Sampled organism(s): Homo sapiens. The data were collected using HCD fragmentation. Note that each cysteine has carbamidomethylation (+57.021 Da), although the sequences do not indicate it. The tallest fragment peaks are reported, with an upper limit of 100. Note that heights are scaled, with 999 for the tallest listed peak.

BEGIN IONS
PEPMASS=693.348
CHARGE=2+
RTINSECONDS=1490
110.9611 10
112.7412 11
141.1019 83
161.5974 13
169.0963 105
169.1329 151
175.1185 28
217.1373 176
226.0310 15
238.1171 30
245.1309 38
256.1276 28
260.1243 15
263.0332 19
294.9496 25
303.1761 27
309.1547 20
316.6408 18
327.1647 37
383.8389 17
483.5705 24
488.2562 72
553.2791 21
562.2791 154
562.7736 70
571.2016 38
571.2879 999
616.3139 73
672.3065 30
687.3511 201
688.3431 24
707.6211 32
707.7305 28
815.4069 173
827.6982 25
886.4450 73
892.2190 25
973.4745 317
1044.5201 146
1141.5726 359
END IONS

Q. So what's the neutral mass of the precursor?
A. It comes to 1384.681 Da, via (m/z − 1.00728) × 2.

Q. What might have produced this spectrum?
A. LMPASAQAQNAQR
Match probability: 99%

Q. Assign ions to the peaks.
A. 571.2879 [b6]; 1141.5726 [y11]; 973.4745 [y9]; 687.3511 [y6]; 217.1373 [a2]; 815.4069 [y7]; 562.2791 [y11-H2O²⁺]; 1044.5201 [y10]; 169.0963 [int. PA]; 141.1019 [int. PA-CO]; 616.3139 [y5]; 886.4450 [y8]; 488.2562 [y4]; 562.7736 [y11-NH3²⁺]; 245.1309 [b2]; 327.1647 [int. PASA]; 238.1171 [int. PAS-H2O]; 256.1276 [int. PAS]; 175.1185 [y1]; 303.1761 [y2]; 553.2791 [b6-H2O]

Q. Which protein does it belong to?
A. Mastermind-like protein 1 (MAML1, Q92585), residues 363 to 375.